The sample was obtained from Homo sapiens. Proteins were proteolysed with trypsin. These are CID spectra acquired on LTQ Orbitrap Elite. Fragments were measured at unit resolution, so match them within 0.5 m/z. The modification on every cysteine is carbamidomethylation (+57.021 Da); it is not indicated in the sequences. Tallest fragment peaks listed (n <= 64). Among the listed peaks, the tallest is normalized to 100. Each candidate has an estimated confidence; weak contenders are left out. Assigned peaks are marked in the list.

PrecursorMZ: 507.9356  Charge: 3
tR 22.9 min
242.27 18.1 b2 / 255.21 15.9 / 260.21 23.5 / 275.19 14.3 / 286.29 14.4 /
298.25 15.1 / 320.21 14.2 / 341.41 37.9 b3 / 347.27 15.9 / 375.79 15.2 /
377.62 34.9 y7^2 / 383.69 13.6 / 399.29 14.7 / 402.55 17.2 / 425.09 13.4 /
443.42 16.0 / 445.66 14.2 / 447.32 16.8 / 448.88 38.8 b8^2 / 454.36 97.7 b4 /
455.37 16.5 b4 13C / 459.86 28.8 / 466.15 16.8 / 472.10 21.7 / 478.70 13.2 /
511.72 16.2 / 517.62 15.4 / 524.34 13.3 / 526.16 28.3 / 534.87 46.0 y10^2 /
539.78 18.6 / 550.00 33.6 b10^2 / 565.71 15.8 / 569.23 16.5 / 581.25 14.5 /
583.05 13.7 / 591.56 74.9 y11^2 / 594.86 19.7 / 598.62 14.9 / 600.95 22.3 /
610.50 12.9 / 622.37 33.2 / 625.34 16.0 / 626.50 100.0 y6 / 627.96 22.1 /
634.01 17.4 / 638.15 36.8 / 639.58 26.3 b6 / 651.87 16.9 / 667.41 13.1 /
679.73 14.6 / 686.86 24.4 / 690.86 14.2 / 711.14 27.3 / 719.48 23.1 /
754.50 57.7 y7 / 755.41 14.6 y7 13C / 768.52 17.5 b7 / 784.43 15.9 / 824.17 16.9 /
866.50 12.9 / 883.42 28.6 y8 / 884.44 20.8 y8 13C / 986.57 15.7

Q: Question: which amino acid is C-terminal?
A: Lysine, K.

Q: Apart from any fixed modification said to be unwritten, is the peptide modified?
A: None.

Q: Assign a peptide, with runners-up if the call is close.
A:
1) KIVLGQEQDSYGGK (high)

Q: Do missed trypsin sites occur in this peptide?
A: missed=1; after K1.

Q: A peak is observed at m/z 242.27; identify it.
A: m/z 242.27, ion b2, the first 2 residues (KI), charge 1+.

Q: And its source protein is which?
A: Serum amyloid P-component (APCS, P02743), residues 149 to 162.